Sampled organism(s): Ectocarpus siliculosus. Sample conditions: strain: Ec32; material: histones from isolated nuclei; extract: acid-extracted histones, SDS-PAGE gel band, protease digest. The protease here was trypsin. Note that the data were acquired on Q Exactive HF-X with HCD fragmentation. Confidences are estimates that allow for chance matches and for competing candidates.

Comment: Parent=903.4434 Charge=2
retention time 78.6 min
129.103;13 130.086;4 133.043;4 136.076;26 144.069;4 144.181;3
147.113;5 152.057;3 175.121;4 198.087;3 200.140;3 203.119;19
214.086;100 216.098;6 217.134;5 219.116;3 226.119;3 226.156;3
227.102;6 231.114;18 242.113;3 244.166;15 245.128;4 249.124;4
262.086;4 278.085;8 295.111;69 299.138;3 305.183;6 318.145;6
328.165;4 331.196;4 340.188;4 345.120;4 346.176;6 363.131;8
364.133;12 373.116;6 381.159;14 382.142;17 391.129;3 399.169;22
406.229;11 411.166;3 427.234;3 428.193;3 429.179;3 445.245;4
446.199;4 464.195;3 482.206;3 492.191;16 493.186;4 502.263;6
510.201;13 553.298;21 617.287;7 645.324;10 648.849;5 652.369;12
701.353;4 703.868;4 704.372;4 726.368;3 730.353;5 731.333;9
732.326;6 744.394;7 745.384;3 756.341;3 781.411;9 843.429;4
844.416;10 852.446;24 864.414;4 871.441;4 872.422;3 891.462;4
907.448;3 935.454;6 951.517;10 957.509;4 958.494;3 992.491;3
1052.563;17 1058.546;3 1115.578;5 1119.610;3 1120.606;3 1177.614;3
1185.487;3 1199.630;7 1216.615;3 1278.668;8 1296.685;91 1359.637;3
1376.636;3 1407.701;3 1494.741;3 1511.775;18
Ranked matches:
1) FM(+15.99)SQPFTVAEVFTGTK | 99%
Modified residues: oxidation on M2; Chemical formula: C83H124N18O25S; Precursor mass error: +0.9 ppm; Intensity explained: 54%; Cleavages seen: 13 of 15; Observed mass: 1804.872 Da; Order not fixed by the main ion series: F1-M2, G14-T15
Explained peaks: y1 +K 147.113; y3 +GT 305.183; y4 +T 406.229; y5 +F 553.298; y6 +V 652.369; y7 +E 781.411; y8 +A 852.446; y9 +V 951.517; y10 +T 1052.563; y11 +F 1199.630; y12 +P 1296.685; y12^2 648.849; y14 +SQ 1511.775; b2 +FM(+15.99) 295.111; b3 +S 382.142; b4 +Q 510.201; y1-18 129.103; y1-17 130.086; y12-18 1278.668; y13-18^2 703.868; y14-17 1494.741; b2-64 231.114; b3-64 318.145; b3-18 364.133; b4-18 492.191; a4 482.206; precursor-64^2 871.441; int SQ-18 198.087; int SQ 216.098; int PF-28 217.134; int QP 226.119; int PF 245.128; int FT 249.124; int PFT-18 328.165; int PFT 346.176; int M(+15.99)SQ 363.131; int PFTV 445.245; int PFTVAE 645.324; y13-18^2+i 704.372